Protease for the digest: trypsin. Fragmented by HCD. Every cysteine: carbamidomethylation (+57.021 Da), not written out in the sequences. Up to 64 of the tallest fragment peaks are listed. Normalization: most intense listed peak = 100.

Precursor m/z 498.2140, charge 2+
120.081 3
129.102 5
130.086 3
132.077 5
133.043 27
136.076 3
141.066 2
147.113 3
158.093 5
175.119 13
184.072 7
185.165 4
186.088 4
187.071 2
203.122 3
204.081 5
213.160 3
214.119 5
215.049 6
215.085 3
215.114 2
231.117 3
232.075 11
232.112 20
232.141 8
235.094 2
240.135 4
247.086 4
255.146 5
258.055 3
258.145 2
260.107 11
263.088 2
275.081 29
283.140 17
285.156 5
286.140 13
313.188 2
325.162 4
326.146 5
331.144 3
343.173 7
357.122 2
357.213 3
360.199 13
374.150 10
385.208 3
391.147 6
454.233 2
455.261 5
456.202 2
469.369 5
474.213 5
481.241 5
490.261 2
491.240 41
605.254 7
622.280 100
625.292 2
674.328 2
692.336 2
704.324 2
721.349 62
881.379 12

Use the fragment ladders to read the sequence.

Precursor neutral mass is 994.413 Da (m/z 498.2140, charge state 2+).

From a start of water plus a proton (19.018), the y ions read from the C-terminal end:
y1 175.119: +156.101 = R
y2 232.141: +57.022 = G
y3 360.199: +128.058 = Q
y4 491.240: +131.041 = M
y5 622.280: +131.040 = M
y6 721.349: +99.069 = V
y7 881.379: +160.030 = C(+57.02)
The gap from the last y ion to the whole peptide (MH+) is 114.04, which corresponds to a mass that would fit N, or G + G

Start at 1.007 (a proton) and follow the b series from the N-terminus:
b2 275.081: +274.074 = a gap that could be C(+57.02) + N
b3 374.150: +99.069 = V

So far the sequence reads <gap 114.04>CVMMQGR, with masses in place of the unread parts.

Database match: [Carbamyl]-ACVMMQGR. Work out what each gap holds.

Gap 114.04 -> [Carbamyl]-A (114.043)
Total: 994.415 Da calculated, 994.413 Da from the precursor.

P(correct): 99%
Assignments: [(622.28, "y5"), (721.35, "y6"), (491.24, "y4"), (275.08, "b2"), (133.04, "imm(C(cam))"), (232.11, "internal-CV-28"), (175.12, "y1"), (360.20, "y3"), (881.38, "y7"), (260.11, "internal-CV"), (374.15, "b3"), (232.14, "y2"), (343.17, "y3-17"), (605.25, "y5-17"), (391.15, "internal-CVM"), (474.21, "y4-17"), (158.09, "y1-17"), (186.09, "internal-QG"), (247.09, "a2"), (231.12, "internal-VM"), (203.12, "internal-VM-28"), (704.32, "y6-17"), (215.11, "y2-17"), (263.09, "internal-MM"), (235.09, "internal-MM-28")]